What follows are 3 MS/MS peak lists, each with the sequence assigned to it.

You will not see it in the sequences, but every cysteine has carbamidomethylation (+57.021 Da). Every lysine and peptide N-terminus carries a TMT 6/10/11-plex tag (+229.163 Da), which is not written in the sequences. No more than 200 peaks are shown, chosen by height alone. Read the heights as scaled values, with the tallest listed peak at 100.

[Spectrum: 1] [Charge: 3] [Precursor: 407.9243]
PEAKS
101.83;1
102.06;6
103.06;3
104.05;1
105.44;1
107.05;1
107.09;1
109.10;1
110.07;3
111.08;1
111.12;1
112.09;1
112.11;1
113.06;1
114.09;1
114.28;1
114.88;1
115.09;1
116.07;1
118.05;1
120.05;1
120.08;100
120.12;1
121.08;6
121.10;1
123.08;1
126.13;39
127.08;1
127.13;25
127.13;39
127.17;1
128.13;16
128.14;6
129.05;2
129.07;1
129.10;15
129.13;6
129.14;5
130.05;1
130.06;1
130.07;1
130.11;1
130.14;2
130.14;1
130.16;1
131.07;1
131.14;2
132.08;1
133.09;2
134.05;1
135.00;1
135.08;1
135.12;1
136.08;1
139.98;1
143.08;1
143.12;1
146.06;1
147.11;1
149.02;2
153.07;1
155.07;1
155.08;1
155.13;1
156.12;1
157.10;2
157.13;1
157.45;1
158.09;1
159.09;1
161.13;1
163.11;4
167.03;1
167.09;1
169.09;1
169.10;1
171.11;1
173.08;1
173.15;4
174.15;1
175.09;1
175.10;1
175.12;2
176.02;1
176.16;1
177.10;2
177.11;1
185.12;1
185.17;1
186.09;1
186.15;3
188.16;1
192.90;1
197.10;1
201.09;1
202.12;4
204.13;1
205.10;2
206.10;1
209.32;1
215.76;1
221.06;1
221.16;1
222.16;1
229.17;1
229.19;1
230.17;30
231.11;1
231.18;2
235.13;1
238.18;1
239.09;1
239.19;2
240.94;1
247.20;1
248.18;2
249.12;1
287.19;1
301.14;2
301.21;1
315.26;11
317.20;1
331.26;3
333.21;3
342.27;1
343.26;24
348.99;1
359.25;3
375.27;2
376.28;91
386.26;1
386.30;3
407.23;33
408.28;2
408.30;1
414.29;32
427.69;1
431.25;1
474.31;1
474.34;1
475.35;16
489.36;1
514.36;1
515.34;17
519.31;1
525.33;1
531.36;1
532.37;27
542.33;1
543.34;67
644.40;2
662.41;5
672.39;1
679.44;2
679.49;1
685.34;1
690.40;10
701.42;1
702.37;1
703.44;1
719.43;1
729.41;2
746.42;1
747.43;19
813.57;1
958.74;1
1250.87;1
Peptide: IAEFGVK
Posterior probability: 99%
Next best: none
Mods: only the fixed ones | Neutral mass: 1220.751 Da
Annotation: 102.06: E immonium | 120.08: F immonium | 121.08: F immonium 13C | 126.13: tag reporter | 127.13: tag reporter | 127.13: tag reporter | 128.13: tag reporter | 128.14: tag reporter | 129.10: internal-GV-CO | 129.13: tag reporter | 129.14: tag reporter | 130.14: tag reporter | 130.14: tag reporter | 131.14: tag reporter | 157.10: internal-GV | 177.10: internal-FG-CO | 201.09: internal-AE | 205.10: internal-FG | 206.10: internal-FG 13C | 230.17: whole tag | 231.18: whole tag 13C | 238.18: y2^2 | 315.26: a1 | 343.26: b1 | 359.25: y1-NH3 | 376.28: y1 | 386.30: a2 | 414.29: b2 | 475.35: y2 | 514.36: y3-H2O | 515.34: a3 | 525.33: b3-H2O | 532.37: y3 | 543.34: b3 | 662.41: y4-NH3 | 672.39: b4-H2O | 679.44: y4 | 690.40: b4 | 719.43: a5 | 729.41: b5-H2O | 747.43: b5

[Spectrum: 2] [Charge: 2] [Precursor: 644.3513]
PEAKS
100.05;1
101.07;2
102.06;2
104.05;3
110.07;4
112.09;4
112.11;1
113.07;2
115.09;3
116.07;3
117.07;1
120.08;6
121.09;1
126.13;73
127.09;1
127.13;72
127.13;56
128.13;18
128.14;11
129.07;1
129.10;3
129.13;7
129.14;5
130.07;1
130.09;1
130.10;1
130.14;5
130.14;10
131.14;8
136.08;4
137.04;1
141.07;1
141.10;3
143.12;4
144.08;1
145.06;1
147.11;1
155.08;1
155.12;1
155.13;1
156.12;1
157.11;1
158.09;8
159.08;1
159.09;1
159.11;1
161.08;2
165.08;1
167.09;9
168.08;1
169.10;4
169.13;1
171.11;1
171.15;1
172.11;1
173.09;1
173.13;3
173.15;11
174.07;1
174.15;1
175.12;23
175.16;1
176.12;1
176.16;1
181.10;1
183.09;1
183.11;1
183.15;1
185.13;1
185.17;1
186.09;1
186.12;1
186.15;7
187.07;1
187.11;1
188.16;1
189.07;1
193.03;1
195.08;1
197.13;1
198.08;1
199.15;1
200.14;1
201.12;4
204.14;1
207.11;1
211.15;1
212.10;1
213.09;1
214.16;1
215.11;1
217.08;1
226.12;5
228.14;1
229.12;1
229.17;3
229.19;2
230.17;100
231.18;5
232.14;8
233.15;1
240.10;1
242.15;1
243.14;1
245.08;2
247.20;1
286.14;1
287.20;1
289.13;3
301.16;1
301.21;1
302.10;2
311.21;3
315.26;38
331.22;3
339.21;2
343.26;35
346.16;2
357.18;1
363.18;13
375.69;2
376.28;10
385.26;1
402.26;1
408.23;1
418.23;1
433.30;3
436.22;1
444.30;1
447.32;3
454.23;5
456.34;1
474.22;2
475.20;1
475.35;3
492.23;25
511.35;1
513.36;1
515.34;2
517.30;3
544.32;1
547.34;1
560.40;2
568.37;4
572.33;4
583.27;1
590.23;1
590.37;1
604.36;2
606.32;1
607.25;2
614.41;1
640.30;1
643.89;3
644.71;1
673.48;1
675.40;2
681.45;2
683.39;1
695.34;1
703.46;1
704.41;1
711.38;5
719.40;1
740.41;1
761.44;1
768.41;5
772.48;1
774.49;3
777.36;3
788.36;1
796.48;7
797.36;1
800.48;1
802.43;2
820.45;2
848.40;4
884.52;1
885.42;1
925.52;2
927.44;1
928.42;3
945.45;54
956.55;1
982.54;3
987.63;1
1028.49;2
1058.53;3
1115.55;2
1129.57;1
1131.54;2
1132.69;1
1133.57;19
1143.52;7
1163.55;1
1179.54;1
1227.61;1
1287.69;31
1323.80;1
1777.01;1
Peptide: IPAGIDEGMR
Posterior probability: 99%
Next best: none
Mods: only the fixed ones | Neutral mass: 1286.688 Da
Annotation: 102.06: E immonium | 104.05: M immonium | 112.09: R-NH3 immonium | 126.13: tag reporter | 127.13: tag reporter | 127.13: tag reporter | 128.13: tag reporter | 128.14: tag reporter | 129.13: tag reporter | 129.14: tag reporter | 130.14: tag reporter | 130.14: tag reporter | 131.14: tag reporter | 157.11: y1-H2O | 158.09: y1-NH3 | 175.12: y1 | 176.12: y1 13C | 226.12: internal-PAG | 230.17: whole tag | 231.18: whole tag 13C | 242.15: internal-AGI | 286.14: internal-GID | 289.13: y2-NH3 | 302.10: internal-DEG | 315.26: a1 | 339.21: internal-PAGI | 343.26: b1 | 346.16: y3-NH3 | 357.18: internal-AGID | 363.18: y3 | 454.23: internal-PAGID | 474.22: y4-H2O | 475.20: y4-NH3 | 492.23: y4 | 511.35: b3 | 568.37: b4 | 583.27: internal-PAGIDE | 607.25: y5 | 681.45: b5 | 777.36: y7 | 796.48: b6 | 848.40: y8 | 925.52: b7 | 927.44: y9-H2O | 928.42: y9-NH3 | 945.45: y9 | 982.54: b8 | 1287.69: parent

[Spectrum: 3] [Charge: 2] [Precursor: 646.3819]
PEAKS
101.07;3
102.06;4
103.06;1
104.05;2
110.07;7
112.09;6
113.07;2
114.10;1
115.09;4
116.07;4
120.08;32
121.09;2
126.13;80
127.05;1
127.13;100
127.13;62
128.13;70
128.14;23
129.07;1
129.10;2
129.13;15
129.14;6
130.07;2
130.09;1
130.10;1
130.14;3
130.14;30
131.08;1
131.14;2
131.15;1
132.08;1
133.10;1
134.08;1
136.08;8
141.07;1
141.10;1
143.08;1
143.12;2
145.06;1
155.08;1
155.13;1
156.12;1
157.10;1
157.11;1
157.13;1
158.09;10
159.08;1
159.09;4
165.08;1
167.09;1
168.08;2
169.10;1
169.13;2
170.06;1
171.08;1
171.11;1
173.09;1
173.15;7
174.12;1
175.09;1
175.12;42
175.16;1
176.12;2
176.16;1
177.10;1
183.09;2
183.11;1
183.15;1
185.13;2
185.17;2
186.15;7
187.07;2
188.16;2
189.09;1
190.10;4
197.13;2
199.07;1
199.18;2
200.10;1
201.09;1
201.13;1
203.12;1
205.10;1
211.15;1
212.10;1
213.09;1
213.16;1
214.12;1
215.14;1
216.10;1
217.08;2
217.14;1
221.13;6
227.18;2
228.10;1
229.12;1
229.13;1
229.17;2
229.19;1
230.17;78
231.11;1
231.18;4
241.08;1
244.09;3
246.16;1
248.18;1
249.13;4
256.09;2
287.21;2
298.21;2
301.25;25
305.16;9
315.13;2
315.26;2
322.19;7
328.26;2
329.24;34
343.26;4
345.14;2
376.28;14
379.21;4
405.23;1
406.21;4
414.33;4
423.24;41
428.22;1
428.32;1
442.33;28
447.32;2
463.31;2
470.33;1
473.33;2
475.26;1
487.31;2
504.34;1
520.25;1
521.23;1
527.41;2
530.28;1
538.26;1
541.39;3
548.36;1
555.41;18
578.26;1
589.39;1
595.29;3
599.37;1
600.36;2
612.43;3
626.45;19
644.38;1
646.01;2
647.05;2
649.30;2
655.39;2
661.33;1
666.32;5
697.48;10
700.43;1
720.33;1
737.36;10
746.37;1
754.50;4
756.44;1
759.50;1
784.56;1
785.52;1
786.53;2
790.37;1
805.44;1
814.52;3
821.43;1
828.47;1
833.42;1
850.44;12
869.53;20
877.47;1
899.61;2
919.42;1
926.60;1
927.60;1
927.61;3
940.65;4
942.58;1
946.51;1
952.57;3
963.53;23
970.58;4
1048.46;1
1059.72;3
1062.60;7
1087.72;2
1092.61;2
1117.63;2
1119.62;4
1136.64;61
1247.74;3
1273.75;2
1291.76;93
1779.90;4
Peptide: VLLAAGDTFR
Posterior probability: 99%
Next best: none
Mods: only the fixed ones | Neutral mass: 1290.749 Da
Annotation: 101.07: internal-AG-CO | 112.09: R-NH3 immonium | 115.09: internal-AA-CO | 120.08: F immonium | 121.09: F immonium 13C | 126.13: tag reporter | 127.13: tag reporter | 127.13: tag reporter | 128.13: tag reporter | 128.14: tag reporter | 129.07: internal-AG | 129.13: tag reporter | 129.14: tag reporter | 130.14: tag reporter | 130.14: tag reporter | 131.14: tag reporter | 131.15: tag reporter | 143.08: internal-AA | 157.11: y1-H2O | 157.13: internal-LA-CO | 158.09: y1-NH3 | 175.12: y1 | 176.12: y1 13C | 185.13: internal-LA | 189.09: internal-DT-CO | 199.07: internal-DT-H2O | 199.18: internal-LL-CO | 200.10: internal-AAG | 217.08: internal-DT | 221.13: internal-TF-CO | 227.18: internal-LL | 230.17: whole tag | 231.11: internal-TF-H2O | 231.18: whole tag 13C | 244.09: internal-AGD | 249.13: internal-TF | 298.21: internal-LLA | 301.25: a1 | 305.16: y2-NH3 | 315.13: internal-AAGD | 322.19: y2 | 329.24: b1 | 345.14: internal-AGDT | 405.23: y3-H2O | 406.21: y3-NH3 | 414.33: a2 | 423.24: y3 | 442.33: b2 | 520.25: y4-H2O | 521.23: y4-NH3 | 527.41: a3 | 538.26: y4 | 555.41: b3 | 578.26: y5-NH3 | 595.29: y5 | 626.45: b4 | 649.30: y6-NH3 | 666.32: y6 | 697.48: b5 | 720.33: y7-NH3 | 737.36: y7 | 754.50: b6 | 833.42: y8-NH3 | 850.44: y8 | 869.53: b7 | 942.58: a8 | 946.51: y9-NH3 | 952.57: b8-H2O | 963.53: y9 | 970.58: b8 | 1291.76: parent

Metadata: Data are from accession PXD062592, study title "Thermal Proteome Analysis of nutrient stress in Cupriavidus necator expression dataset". Sample source (organism): Cupriavidus necator H16. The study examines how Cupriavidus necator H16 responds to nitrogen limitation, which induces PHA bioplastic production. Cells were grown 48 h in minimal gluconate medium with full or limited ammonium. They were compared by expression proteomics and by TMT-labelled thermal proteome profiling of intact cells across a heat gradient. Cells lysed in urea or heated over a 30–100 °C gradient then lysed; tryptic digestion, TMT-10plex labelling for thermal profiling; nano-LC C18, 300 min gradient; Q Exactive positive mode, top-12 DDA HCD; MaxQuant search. Protease for the digest: trypsin. Tandem mass spectra were obtained on Q Exactive. Fragment peaks have been charge-reduced to 1+ wherever their charge could be determined.